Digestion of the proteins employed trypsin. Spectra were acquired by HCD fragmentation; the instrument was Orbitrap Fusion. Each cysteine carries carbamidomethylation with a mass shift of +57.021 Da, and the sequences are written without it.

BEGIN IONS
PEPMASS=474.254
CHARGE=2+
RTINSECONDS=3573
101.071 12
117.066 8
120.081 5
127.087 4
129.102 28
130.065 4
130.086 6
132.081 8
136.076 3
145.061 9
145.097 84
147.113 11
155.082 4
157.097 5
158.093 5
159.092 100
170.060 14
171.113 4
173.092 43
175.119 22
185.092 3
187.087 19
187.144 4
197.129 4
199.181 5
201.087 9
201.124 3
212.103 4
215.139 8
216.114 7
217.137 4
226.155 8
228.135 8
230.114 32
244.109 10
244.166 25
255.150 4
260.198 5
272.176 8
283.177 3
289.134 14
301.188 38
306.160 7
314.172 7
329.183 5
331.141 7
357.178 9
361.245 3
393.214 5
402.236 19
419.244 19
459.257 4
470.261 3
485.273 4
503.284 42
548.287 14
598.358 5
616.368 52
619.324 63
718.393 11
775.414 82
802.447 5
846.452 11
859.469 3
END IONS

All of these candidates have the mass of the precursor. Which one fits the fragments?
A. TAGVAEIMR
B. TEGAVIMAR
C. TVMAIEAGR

TAGVAEIMR, labeled A. Count the b and y ions that match: 11 for A, 2 for B and 3 for C.

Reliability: 0.99
Ions assigned: {"145.10": "a2", "775.41": "y7", "619.32": "y5", "173.09": "b2", "230.11": "b3", "129.10": "int. GV-CO", "175.12": "y1", "419.24": "y3", "289.13": "y2-NH3", "548.29": "y4", "846.45": "y8", "718.39": "y6", "201.09": "int. AE", "357.18": "int. GVAE", "228.14": "int. AGV", "306.16": "y2", "314.17": "int. AEI", "157.10": "int. GV", "329.18": "b4", "158.09": "y1-NH3", "171.11": "int. VA", "155.08": "b2-H2O", "212.10": "b3-H2O"}
Likely co-fragmented peptide: SGWITTGPK/2 at m/z 473.75, with b2 145.06, y1 147.11, y2 244.17, y3 301.19, b3 331.14, y4 402.24, y5 503.28, y6 616.37, y7 802.45, y8 859.47